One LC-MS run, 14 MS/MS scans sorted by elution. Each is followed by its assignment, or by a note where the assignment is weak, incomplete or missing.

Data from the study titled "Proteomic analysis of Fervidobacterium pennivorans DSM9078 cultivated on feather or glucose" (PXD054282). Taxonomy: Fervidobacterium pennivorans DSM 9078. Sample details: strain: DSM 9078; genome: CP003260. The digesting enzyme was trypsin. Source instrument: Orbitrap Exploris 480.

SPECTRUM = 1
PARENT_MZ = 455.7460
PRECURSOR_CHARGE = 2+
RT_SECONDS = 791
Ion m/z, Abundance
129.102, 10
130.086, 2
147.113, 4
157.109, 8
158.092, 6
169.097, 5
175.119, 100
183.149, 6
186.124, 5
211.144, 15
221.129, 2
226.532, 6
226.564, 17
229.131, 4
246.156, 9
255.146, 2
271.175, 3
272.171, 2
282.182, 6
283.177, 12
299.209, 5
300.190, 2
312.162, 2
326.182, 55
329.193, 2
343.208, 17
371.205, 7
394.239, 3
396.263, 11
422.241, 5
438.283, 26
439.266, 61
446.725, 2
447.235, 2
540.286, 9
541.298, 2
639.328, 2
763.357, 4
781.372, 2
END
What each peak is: none made
Possible identities: no peptide assigned

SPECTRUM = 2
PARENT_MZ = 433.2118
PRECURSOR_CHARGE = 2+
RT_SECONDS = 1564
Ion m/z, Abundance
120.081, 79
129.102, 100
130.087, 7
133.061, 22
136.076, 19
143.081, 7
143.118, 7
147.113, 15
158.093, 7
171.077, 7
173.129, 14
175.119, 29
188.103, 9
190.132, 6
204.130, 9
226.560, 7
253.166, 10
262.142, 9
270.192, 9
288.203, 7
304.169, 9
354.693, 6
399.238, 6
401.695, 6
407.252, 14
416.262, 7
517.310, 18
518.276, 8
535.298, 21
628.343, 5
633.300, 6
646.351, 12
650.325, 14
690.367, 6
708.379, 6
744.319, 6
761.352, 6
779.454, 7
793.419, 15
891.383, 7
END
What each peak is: 133.061 is y1 | 535.298 is y4 | 650.325 is y5 | 518.276 is y4-17 | 633.300 is y5-17 | 188.103 is a2 | 120.081 is Imm-F
Possible identities: {"NTDFRVN": "95%"}

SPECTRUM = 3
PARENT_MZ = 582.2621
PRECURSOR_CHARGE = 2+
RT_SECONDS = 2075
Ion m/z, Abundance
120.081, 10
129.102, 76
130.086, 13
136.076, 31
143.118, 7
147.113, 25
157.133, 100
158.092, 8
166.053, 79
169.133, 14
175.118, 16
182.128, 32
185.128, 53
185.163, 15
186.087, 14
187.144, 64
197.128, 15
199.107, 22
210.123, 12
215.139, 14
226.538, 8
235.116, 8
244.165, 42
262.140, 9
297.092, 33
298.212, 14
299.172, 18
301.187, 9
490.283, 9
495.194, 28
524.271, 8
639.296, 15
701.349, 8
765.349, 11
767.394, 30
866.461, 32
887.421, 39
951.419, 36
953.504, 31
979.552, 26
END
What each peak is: 166.053 is y1 | 297.092 is y2 | 495.194 is y4 | 185.128 is b2 | 299.172 is b3 | 157.133 is a2
Possible identities: {"AINAGQNPTMM(ox)": "98%"}

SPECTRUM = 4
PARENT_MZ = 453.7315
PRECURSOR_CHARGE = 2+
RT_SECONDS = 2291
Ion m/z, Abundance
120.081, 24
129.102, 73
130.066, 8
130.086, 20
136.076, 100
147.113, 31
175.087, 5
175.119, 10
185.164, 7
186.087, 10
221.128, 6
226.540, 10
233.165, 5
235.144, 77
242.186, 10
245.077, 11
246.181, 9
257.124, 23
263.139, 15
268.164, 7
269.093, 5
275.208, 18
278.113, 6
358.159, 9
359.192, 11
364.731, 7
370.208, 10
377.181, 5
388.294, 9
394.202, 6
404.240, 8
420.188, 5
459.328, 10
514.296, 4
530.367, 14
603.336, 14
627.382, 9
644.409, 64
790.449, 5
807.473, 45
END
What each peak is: 147.113 is y1 | 246.181 is y2 | 603.336 is y5 | 129.102 is y1-18 | 130.086 is y1-17 | 394.202 is y6-18(2+)
Possible identities: {"TW(ox)DELVK": "40%"}

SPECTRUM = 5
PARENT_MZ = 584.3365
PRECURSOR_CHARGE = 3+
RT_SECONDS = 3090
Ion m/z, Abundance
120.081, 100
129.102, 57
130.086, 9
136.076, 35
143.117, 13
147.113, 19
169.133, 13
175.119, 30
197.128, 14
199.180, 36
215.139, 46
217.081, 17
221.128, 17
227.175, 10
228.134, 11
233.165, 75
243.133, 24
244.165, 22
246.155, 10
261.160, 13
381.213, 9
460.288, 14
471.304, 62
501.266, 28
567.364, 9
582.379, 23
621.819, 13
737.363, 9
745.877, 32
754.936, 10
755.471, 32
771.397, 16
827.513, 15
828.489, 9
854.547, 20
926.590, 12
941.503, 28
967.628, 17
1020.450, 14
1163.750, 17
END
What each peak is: 147.113 is y1 | 755.471 is y7 | 854.547 is y8 | 967.628 is y9 | 1163.750 is y11 | 582.379 is y11(2+) | 754.936 is y14(2+) | 243.133 is b2 | 129.102 is y1-18 | 130.086 is y1-17 | 215.139 is a2
Possible identities: {"IESEEPVLVGKNPVIK": "90%"}

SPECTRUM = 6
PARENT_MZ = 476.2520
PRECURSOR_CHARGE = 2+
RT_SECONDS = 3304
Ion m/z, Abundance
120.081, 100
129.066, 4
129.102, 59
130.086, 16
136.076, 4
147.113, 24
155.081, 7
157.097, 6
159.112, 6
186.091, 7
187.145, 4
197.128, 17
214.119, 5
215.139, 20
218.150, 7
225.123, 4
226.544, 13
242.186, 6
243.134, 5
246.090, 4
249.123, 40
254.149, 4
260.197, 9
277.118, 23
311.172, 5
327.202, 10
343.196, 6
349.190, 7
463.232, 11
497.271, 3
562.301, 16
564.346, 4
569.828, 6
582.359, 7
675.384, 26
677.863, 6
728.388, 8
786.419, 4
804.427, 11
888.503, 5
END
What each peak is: 147.113 is y1 | 218.150 is y2 | 349.190 is y3 | 463.232 is y4 | 562.301 is y5 | 675.384 is y6 | 804.427 is y7 | 277.118 is b2 | 129.102 is y1-18 | 130.086 is y1-17 | 786.419 is y7-18 | 249.123 is a2 | 214.119 is internal-VN | 215.139 is internal-EI-28 | 225.123 is internal-EI-18 | 243.134 is internal-EI | 246.090 is internal-NM | 327.202 is internal-IVN | 120.081 is Imm-F
Possible identities: {"FEIVNMAK": "99%"}

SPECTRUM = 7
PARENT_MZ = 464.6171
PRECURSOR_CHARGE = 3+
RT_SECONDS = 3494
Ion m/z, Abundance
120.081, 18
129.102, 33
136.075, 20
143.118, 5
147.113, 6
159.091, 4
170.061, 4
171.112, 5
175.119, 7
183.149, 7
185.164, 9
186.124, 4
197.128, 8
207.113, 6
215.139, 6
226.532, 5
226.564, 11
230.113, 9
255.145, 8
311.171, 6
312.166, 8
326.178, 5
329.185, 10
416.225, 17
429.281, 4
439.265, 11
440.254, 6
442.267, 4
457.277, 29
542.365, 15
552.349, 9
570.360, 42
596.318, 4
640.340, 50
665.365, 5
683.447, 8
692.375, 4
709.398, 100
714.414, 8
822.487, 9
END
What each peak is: 175.119 is y1 | 416.225 is y4 | 709.398 is y7 | 822.487 is y8 | 186.124 is b2 | 457.277 is b5 | 570.360 is b6 | 683.447 is b7 | 255.145 is y2-17 | 312.166 is y3-17 | 692.375 is y7-17 | 439.265 is b5-18 | 440.254 is b5-17 | 552.349 is b6-18 | 429.281 is a5 | 542.365 is a6 | 197.128 is internal-T(-h2o)L | 215.139 is internal-TL
Possible identities: {"KGGTLILPT(-h2o)LSGPR": "20%", "KGGTLIIPT(-h2o)LSGPR": "20%"}
I/L variants: identical fragment masses.

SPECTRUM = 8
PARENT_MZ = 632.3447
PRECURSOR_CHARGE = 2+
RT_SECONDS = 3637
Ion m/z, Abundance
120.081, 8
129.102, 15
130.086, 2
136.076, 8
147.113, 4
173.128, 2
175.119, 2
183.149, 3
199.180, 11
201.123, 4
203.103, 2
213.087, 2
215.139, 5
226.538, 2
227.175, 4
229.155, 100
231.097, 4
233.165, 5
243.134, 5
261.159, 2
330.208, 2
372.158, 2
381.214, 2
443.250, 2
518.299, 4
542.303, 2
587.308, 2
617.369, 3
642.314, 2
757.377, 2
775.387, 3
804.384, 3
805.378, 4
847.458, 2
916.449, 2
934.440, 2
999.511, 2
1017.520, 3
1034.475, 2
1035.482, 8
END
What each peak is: 229.155 is y2 | 330.208 is y3 | 261.159 is b2 | 518.299 is b4 | 617.369 is b5 | 847.458 is b7 | 1017.520 is b9-18 | 233.165 is a2 | 173.128 is internal-VT-28 | 201.123 is internal-VT | 203.103 is internal-TE-28 | 213.087 is internal-TE-18 | 231.097 is internal-TE | 120.081 is Imm-F
Possible identities: {"LFKEVTESTPL": "99%"}

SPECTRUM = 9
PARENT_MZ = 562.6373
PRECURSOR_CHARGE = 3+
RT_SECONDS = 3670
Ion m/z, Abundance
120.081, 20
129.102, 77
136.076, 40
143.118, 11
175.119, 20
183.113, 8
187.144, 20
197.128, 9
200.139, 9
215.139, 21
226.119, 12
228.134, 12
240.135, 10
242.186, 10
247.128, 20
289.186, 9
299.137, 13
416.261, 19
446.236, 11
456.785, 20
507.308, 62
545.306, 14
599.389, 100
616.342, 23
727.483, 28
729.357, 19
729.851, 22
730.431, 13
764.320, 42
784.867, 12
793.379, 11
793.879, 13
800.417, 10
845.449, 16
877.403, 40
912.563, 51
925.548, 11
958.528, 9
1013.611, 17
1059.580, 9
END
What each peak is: 175.119 is y1 | 416.261 is y4 | 845.449 is y9 | 958.528 is y10 | 1059.580 is y11 | 228.134 is b2 | 200.139 is a2 | 136.076 is Imm-Y
Possible identities: {"LNYVHTLN(deam)GSGLAIGR": "90%"}

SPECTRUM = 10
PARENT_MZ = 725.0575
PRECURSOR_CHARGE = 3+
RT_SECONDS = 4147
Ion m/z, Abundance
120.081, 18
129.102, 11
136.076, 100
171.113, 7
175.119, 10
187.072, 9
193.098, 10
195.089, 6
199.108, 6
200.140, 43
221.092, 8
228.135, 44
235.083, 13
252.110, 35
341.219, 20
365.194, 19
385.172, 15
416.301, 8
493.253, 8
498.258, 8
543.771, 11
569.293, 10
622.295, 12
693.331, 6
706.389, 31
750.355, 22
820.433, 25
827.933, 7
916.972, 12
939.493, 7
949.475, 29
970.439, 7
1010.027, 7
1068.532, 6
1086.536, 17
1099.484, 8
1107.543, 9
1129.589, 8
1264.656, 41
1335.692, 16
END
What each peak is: 416.301 is y3 | 939.493 is y8 | 1068.532 is y9 | 1264.656 is y11 | 1335.692 is y12 | 916.972 is y17(2+) | 228.135 is b2 | 341.219 is b3 | 129.102 is y1-18 | 200.140 is a2 | 171.113 is internal-PT-28 | 187.072 is internal-GE | 199.108 is internal-PT | 385.172 is internal-PTGE | 498.258 is internal-PTGEI | 569.293 is internal-PTGEIA | 136.076 is Imm-Y
Possible identities: {"NLIPTGEIAPVEGTSYDLRK": "90%"}

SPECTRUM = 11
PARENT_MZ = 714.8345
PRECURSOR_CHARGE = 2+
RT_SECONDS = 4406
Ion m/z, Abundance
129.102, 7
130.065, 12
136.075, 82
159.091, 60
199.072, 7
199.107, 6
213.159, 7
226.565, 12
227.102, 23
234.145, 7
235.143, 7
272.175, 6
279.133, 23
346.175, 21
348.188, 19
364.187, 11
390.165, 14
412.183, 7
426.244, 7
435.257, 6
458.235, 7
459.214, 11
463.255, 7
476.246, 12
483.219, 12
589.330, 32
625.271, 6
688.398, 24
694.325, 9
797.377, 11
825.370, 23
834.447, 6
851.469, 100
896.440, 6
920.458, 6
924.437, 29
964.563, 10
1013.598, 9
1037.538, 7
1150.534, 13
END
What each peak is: 279.133 is y2 | 694.325 is b5 | 825.370 is b6 | 924.437 is b7 | 1150.534 is b9 | 390.165 is y3-18 | 272.175 is a2 | 797.377 is a6 | 896.440 is a7 | 136.075 is Imm-Y | 159.091 is Imm-W
Possible identities: {"WLEQHMVPEYP": "70%"}

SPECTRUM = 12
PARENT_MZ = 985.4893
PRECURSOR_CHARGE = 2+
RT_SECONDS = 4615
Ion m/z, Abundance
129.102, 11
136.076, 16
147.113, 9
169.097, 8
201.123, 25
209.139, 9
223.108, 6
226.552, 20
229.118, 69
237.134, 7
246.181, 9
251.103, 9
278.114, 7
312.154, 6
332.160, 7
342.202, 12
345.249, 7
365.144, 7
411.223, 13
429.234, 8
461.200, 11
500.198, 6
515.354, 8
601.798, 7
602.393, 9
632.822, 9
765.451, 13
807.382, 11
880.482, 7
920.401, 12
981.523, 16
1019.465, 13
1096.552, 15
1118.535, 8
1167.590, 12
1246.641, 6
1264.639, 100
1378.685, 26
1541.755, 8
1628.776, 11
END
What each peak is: 147.113 is y1 | 246.181 is y2 | 345.249 is y3 | 515.354 is y5 | 765.451 is y7 | 880.482 is y8 | 981.523 is y9 | 1096.552 is y10 | 1167.590 is y11 | 1264.639 is y12 | 632.822 is y12(2+) | 1378.685 is y13 | 1541.755 is y14 | 1628.776 is y15 | 229.118 is b2 | 342.202 is b3 | 429.234 is b4 | 129.102 is y1-18 | 1246.641 is y12-18 | 411.223 is b4-18 | 201.123 is a2 | 169.097 is internal-PA | 223.108 is internal-SY-28 | 251.103 is internal-SY | 278.114 is internal-YN | 365.144 is internal-SYN | 500.198 is internal-PADTD | 136.076 is Imm-Y
Possible identities: {"VEISYNPADTDYSGLVVK": "99%"}

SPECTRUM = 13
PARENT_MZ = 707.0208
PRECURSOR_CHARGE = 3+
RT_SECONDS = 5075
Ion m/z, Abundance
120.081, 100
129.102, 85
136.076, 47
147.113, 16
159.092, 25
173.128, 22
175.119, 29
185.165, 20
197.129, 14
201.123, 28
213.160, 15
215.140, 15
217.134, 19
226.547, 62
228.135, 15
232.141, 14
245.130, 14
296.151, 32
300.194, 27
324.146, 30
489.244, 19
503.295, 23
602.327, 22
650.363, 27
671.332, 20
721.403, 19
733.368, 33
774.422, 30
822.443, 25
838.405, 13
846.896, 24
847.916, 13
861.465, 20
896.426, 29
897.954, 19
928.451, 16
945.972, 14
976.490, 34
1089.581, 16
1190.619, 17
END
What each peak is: 175.119 is y1 | 232.141 is y2 | 489.244 is y4 | 602.327 is y5 | 733.368 is y6 | 861.465 is y7 | 976.490 is y8 | 1089.581 is y9 | 1190.619 is y10 | 897.954 is y15(2+) | 324.146 is b2 | 671.332 is b5 | 296.151 is a2 | 197.129 is internal-TI-18 | 215.140 is internal-TI | 228.135 is internal-VQ | 245.130 is internal-MI | 120.081 is Imm-F | 159.092 is Imm-W
Possible identities: {"HWTFVQETIDKMIQEGR selected as M+1": "99%"}

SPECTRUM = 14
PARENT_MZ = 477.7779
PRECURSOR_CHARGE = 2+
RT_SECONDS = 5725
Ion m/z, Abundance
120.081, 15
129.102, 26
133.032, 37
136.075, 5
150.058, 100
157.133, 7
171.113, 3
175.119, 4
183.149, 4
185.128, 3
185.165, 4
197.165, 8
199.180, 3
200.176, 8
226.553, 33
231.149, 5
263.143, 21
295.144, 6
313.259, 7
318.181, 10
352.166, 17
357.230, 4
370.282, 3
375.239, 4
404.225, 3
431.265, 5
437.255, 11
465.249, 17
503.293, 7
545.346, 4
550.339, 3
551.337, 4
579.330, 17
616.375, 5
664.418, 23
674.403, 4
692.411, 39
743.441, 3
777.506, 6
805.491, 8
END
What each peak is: 150.058 is y1 | 263.143 is y2 | 375.239 is b3 | 579.330 is b5 | 692.411 is b6 | 805.491 is b7 | 357.230 is b3-18 | 674.403 is b6-18 | 200.176 is a2 | 551.337 is a5 | 664.418 is a6 | 777.506 is a7 | 171.113 is internal-GL | 295.144 is internal-FF | 318.181 is internal-FGL | 352.166 is internal-FFG | 431.265 is internal-FGLL | 465.249 is internal-FFGL | 120.081 is Imm-F
Possible identities: {"KVFFGLLM": "95%"}